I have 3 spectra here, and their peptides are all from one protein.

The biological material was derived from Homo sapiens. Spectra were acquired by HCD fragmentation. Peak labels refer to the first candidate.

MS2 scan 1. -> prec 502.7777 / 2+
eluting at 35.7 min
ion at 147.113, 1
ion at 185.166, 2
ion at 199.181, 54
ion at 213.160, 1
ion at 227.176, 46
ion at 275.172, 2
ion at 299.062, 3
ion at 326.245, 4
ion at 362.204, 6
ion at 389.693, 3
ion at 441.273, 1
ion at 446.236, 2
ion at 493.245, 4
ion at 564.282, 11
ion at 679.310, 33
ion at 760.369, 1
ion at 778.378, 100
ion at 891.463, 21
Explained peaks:
147.113,y1
275.172,y2
362.204,y3
493.245,y4
564.282,y5
679.310,y6
778.378,y7
389.693,y7^2
891.463,y8
446.236,y8^2
227.176,b2
326.245,b3
441.273,b4
760.369,y7-H2O
199.181,a2
185.166,internal-LV-CO
213.160,internal-LV
Peptide call: ILVDAMSQK [near certain]

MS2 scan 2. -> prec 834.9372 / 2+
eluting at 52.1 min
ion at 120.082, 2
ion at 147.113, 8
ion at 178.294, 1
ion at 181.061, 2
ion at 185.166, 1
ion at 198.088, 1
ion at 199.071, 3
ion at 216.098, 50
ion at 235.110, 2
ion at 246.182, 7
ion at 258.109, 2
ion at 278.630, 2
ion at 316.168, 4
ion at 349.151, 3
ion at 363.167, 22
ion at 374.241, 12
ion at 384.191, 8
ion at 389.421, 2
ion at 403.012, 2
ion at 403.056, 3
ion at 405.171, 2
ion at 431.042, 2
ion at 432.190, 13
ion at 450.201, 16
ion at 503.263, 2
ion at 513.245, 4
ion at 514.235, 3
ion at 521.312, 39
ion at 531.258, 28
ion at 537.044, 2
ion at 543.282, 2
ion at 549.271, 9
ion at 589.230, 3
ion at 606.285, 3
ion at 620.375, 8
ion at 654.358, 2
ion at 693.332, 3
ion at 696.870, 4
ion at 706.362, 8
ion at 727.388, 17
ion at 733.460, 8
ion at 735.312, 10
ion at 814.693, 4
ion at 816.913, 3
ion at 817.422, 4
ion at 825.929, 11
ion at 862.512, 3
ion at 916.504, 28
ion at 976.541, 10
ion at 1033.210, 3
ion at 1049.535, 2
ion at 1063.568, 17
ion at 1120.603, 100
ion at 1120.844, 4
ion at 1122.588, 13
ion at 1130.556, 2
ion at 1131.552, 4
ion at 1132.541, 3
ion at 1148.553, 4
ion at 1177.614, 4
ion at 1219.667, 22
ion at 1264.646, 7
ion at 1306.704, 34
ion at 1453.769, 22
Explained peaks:
147.113,y1
246.182,y2
374.241,y3
521.312,y4
620.375,y5
733.460,y6
862.512,y7
976.541,y8
1063.568,y9
1120.603,y10
1219.667,y11
1306.704,y12
1453.769,y13
727.388,y13^2
216.098,b2
363.167,b3
450.201,b4
549.271,b5
606.285,b6
693.332,b7
1148.553,b11
198.088,b2-H2O
199.071,b2-NH3
432.190,b4-H2O
531.258,b5-H2O
1130.556,b11-H2O
1131.552,b11-NH3
825.929,precursor-H2O^2
235.110,internal-FS
120.082,immonium F
Peptide call: SQFSVGSNELVFQVK [near certain]
Probably mixed in: EGAFSNFPISEETIK, 2+, precursor 834.91. Ions: b3 258.109, y6 706.362, y8 916.504, y10 1177.614, y11 1264.646

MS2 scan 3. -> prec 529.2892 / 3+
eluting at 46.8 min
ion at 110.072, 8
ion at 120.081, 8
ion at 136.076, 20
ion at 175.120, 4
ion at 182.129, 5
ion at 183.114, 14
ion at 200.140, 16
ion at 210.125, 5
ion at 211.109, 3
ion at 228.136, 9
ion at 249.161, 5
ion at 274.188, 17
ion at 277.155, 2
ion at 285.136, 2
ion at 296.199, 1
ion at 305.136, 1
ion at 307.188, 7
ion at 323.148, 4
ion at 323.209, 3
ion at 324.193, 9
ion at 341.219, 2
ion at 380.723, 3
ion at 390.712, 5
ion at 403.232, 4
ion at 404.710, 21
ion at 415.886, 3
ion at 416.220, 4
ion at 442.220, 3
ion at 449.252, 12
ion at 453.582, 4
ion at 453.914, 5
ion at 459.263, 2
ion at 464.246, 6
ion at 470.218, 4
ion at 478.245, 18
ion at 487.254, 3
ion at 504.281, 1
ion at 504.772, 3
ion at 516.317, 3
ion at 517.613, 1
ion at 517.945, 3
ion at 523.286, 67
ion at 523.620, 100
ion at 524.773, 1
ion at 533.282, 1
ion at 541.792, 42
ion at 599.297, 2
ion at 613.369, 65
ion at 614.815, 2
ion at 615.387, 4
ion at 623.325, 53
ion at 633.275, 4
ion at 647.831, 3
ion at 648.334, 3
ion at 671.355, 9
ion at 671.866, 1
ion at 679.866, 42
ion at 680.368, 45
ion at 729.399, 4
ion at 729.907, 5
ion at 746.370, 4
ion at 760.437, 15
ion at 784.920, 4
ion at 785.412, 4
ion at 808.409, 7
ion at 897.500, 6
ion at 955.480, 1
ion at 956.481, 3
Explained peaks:
175.120,y1
274.188,y2
403.232,y3
516.317,y4
613.369,y5
307.188,y5^2
760.437,y6
380.723,y6^2
897.500,y7
449.252,y7^2
541.792,y9^2
623.325,y10^2
415.886,y10^3
679.866,y11^2
453.582,y11^3
729.399,y12^2
228.136,b2
341.219,b3
504.281,b4
487.254,b8^2
504.772,y8-NH3^2
533.282,y9-NH3^2
614.815,y10-NH3^2
210.125,b2-H2O
211.109,b2-NH3
323.209,b3-H2O
324.193,b3-NH3
671.355,b6-H2O
808.409,b7-H2O
404.710,b7-H2O^2
955.480,b8-H2O
478.245,b8-H2O^2
647.831,b11-H2O^2
648.334,b11-NH3^2
200.140,a2
523.286,precursor-H2O^3
249.161,internal-LY-CO
277.155,internal-LY
285.136,internal-HF
323.148,internal-GQH
470.218,internal-GQHF
110.072,immonium H
120.081,immonium F
136.076,immonium Y
416.220,y10^3 isotope
453.914,y11^3 isotope
523.620,precursor-H2O^3 isotope
680.368,y11^2 isotope
729.907,y12^2 isotope
Peptide call: QVLYGQHFPIEVR [near certain]

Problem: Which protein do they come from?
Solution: Signal transducer and activator of transcription 5A (STAT5A, P42229).

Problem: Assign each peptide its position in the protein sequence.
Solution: QVLYGQHFPIEVR (19-31), ILVDAMSQK (132-140), SQFSVGSNELVFQVK (446-460).

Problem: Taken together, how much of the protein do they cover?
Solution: Sequence coverage: 37/794 residues, 5%.